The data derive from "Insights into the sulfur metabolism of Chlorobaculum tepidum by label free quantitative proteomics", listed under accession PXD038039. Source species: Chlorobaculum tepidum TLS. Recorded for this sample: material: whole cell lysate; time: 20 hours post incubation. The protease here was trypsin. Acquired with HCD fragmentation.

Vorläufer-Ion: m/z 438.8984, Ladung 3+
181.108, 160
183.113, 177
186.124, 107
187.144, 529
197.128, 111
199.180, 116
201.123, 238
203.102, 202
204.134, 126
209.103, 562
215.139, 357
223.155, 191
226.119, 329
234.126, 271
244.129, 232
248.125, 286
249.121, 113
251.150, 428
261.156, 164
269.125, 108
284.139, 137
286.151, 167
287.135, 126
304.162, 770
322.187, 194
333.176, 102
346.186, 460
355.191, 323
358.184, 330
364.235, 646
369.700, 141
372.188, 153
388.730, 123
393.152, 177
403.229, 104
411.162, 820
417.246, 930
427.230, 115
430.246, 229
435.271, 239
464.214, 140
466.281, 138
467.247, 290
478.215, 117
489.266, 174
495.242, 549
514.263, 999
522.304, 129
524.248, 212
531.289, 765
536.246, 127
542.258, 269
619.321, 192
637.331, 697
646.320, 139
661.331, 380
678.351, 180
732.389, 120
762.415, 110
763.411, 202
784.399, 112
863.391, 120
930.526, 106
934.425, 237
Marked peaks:
  304.162 y2+
  417.246 y3+
  531.289 y4+
  678.351 y5+
  364.235 b3+
  435.271 b4+
  522.304 b5+
  637.331 b6+
  784.399 b7+
  286.151 y2-H2O+
  287.135 y2-NH3+
  514.263 y4-NH3+
  661.331 y5-NH3+
  863.391 y7-NH3+
  934.425 y8-NH3+
  536.246 y9-NH3++
  619.321 b6-H2O+
  199.180 a2+
  322.187 int(LHA)
  411.162 int(HASD)
Match: LLHASDFNLER
Chance of being right: 95%
Calculated mass: 1313.6728 Da
Precursor mass error: +0.4 ppm
Explained intensity: 45%
Bonds covered: 7 of 10
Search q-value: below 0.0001
From protein: ATP-dependent Clp protease ATP-binding subunit ClpX (clpX, Q8KFC3)
Protein positions: 184-194
Taxon: Chlorobaculum tepidum
Observed mass: 1313.673 Da
Order not fixed by the main ion series: L1-H3, E10-R11
Likely interfering peptide: RSNHLTIVVDKVENK, charge 4, m/z 438.75; its peaks: y2+ 261.156, b3+ 358.184, y4+ 489.266, b4+ 495.242, y6+ 732.389, y8+ 930.526